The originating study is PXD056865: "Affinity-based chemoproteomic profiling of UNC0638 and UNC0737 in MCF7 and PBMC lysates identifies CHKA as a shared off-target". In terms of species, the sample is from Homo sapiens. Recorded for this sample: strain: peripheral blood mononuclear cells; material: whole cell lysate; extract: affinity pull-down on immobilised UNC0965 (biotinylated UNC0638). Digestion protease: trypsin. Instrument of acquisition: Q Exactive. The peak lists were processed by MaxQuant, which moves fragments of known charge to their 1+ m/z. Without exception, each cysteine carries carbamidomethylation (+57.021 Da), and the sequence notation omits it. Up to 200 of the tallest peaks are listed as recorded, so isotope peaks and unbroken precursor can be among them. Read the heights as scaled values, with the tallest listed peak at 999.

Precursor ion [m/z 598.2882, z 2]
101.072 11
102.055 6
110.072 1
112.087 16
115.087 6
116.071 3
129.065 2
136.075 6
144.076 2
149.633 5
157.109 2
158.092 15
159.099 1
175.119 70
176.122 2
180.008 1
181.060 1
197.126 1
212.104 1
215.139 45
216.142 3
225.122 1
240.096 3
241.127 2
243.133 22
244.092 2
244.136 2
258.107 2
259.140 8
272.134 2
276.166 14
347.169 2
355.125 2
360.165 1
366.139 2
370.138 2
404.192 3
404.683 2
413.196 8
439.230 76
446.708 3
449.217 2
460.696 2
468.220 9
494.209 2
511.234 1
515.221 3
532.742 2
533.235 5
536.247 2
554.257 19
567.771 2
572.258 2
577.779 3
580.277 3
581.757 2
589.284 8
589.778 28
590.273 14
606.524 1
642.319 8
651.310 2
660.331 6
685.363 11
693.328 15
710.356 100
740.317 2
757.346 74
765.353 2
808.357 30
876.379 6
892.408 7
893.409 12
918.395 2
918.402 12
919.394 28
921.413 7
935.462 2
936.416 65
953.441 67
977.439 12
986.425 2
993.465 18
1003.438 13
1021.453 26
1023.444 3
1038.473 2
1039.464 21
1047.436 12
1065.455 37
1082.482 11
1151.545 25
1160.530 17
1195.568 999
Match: LEQDRDYTR [99%]
Modifications: none
Chemical formula: C49H78N16O19
Bond coverage: 8 of 8
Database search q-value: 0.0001
Neutral mass: 1194.562 Da
Order not fixed by the main ion series: none
Peaks accounted for: precursor at 1195.568 | y5 at 710.356 | y3 at 439.230 | b6 at 757.346 | y1 at 175.119 | y7 at 953.441 | y7-17 at 936.416 | a2 at 215.139 | y8-17 at 1065.455 | y6-17 at 808.357 | precursor-17(2+) at 589.778 | b8 at 1021.453 | b2 at 243.133 | y4 at 554.257 | a8 at 993.465 | imm(R-17) at 112.087 | y5-17 at 693.328 | y1-17 at 158.092 | y2 at 276.166 | b8-18 at 1003.438 | y8 at 1082.482 | imm(Q) at 101.072 | y7-18(2+) at 468.220 | b5 at 642.319 | precursor-18(2+) at 589.284 | y2-17 at 259.140 | y6(2+) at 413.196 | imm(Y) at 136.075 | imm(E) at 102.055 | y8-17(2+) at 533.235 | int(QDRD) at 515.221 | a2+i at 216.142 | y6-18(2+) at 404.192 | y4-18 at 536.247 | y6-17(2+) at 404.683 | y1+i at 176.122 | y5-17(2+) at 347.169 | y8-18(2+) at 532.742 | b6-17 at 740.317 | b2+i at 244.136 | y1-18 at 157.109 | b8(2+) at 511.234 | b2-18 at 225.122